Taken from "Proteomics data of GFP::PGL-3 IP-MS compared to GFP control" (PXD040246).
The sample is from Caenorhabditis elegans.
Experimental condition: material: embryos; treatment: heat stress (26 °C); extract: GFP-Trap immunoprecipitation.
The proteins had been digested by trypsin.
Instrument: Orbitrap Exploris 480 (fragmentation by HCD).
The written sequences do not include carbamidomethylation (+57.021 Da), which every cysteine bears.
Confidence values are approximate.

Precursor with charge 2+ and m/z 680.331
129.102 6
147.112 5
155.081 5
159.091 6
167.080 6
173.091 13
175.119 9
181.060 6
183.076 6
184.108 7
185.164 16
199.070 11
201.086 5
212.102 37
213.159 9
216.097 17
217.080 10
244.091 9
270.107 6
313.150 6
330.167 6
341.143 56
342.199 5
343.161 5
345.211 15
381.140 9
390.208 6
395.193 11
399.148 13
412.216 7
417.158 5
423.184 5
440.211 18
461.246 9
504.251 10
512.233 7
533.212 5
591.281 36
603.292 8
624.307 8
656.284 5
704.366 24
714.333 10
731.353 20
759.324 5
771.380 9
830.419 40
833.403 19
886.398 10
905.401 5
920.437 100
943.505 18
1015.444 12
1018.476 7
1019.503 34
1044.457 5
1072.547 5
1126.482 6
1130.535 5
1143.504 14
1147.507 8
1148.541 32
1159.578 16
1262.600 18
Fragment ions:
m/z 830.419: y7+
m/z 731.353: y6+
m/z 943.505: y8+
m/z 1159.578: y10+
m/z 345.211: y3+
m/z 399.148: b4-H2O+
m/z 173.091: a2+
m/z 1015.444: b9+
m/z 714.333: y6-NH3+
m/z 603.292: y5+
m/z 512.233: b5-H2O+
m/z 270.107: b3-H2O+
m/z 129.102: y1-H2O+
m/z 183.076: b2-H2O+
m/z 147.112: y1+
m/z 342.199: internal-EIV
m/z 1072.547: y9+
m/z 417.158: b4+
m/z 201.086: b2+
Call: EASEIVQEEPTK - strong, 90%
PTMs: none
Chemical formula: C57H94N14O24
Calculated monoisotopic mass: 1358.6565 Da
Bonds covered: 8 of 11
Organism: Caenorhabditis elegans
Measured neutral mass: 1358.647 Da
Order taken from the database: E1-A2, P10-T11